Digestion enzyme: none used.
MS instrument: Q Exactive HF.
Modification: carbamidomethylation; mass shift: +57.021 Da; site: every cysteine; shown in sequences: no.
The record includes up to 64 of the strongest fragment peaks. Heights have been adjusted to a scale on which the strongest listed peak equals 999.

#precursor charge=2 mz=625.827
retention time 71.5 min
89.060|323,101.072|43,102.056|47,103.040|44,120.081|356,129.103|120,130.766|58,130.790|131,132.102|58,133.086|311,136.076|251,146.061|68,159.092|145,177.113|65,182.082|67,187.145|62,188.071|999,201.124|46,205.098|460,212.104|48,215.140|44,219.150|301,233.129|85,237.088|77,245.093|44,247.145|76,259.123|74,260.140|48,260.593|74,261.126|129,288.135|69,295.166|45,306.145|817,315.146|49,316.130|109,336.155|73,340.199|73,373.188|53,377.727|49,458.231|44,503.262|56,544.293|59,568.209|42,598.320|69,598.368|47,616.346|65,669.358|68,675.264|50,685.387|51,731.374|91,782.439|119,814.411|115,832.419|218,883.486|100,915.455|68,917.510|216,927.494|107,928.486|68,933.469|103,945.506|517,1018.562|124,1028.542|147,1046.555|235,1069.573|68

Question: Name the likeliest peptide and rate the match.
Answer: YPNKLDTITW - secure

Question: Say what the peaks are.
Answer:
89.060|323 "none",101.072|43 "none",102.056|47 "none",103.040|44 "none",120.081|356 "none",129.103|120 "none",130.766|58 "none",130.790|131 "none",132.102|58 "none",133.086|311 "none",136.076|251 "immonium Y",146.061|68 "none",159.092|145 "immonium W",177.113|65 "none",182.082|67 "none",187.145|62 "TI-CO internal",188.071|999 "none",201.124|46 "none",205.098|460 "y1",212.104|48 "PN internal",215.140|44 "TI internal",219.150|301 "none",233.129|85 "a2",237.088|77 "none",245.093|44 "none",247.145|76 "none",259.123|74 "none",260.140|48 "none",260.593|74 "none",261.126|129 "b2",288.135|69 "y2-H2O",295.166|45 "none",306.145|817 "y2",315.146|49 "none",316.130|109 "none",336.155|73 "none",340.199|73 "PNK internal",373.188|53 "none",377.727|49 "none",458.231|44 "none",503.262|56 "b4",544.293|59 "y9^2+",568.209|42 "none",598.320|69 "none",598.368|47 "none",616.346|65 "b5",669.358|68 "PNKLDT internal",675.264|50 "none",685.387|51 "none",731.374|91 "b6",782.439|119 "none",814.411|115 "b7-H2O",832.419|218 "b7",883.486|100 "none",915.455|68 "none",917.510|216 "a8",927.494|107 "b8-H2O",928.486|68 "b8-NH3",933.469|103 "none",945.506|517 "b8",1018.562|124 "a9",1028.542|147 "b9-H2O",1046.555|235 "b9",1069.573|68 "y9-H2O"

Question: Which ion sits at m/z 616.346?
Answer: Peak m/z 616.346 -> b5: the first 5 residues (YPNKL), charge 1+.

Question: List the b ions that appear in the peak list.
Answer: b2, b4, b5, b6, b7, b8 and b9.